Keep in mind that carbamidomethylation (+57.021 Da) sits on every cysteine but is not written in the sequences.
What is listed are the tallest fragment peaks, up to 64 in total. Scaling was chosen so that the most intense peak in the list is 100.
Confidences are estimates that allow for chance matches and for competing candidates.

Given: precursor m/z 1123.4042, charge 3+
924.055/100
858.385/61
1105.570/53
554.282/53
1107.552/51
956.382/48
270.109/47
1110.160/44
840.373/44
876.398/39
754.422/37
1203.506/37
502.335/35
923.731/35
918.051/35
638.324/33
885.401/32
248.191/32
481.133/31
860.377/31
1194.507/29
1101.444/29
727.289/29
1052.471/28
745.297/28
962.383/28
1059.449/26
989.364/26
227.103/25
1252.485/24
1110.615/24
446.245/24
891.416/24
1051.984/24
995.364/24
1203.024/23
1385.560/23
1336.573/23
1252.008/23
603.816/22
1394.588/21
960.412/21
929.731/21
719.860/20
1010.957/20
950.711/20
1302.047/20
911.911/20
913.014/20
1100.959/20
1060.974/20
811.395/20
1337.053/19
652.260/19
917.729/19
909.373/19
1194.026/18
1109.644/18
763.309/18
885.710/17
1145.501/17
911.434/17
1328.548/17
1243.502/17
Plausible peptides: {"GT(ph)EPSTDGETS(ph)EAES(ph)NYS(ph)VSEHHDTILR": "very low, 25%", "GTEPS(ph)TDGETS(ph)EAES(ph)NYS(ph)VSEHHDTILR": "very low, 20%", "GT(ph)EPSTDGET(ph)SEAES(ph)NYS(ph)VSEHHDTILR": "very low, 15%", "GTEPST(ph)DGETS(ph)EAES(ph)NYS(ph)VSEHHDTILR": "very low, 10%", "none of these": "very low, 30%"}
Observed mass: 3367.191 Da
Marked peaks, assuming the first:
270.109,b3-H3PO4+
446.245,y7++
502.335,y4+
554.282,y9++
603.816,y10++
638.324,y11-H3PO4++
719.860,y12-H3PO4++
727.289,b8-H3PO4+
754.422,y6+
860.377,y14-H3PO4++
909.373,y14++
960.412,y16-H3PO4++
1107.552,y9+
1252.008,y21-H3PO4++

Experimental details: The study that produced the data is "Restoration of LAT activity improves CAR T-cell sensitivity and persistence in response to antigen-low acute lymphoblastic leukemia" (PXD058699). The sample comes from Homo sapiens. Experimental condition: strain: Jurkat (CD22BBz CAR clone) co-incubated with NALM6; material: cells; time: 15 min co-incubation; extract: phosphopeptides (TiO2 and Fe-NTA enrichment); fraction: high pH fraction 5. Protein cleavage by trypsin. Instrument and fragmentation method: Q Exactive HF-X, HCD.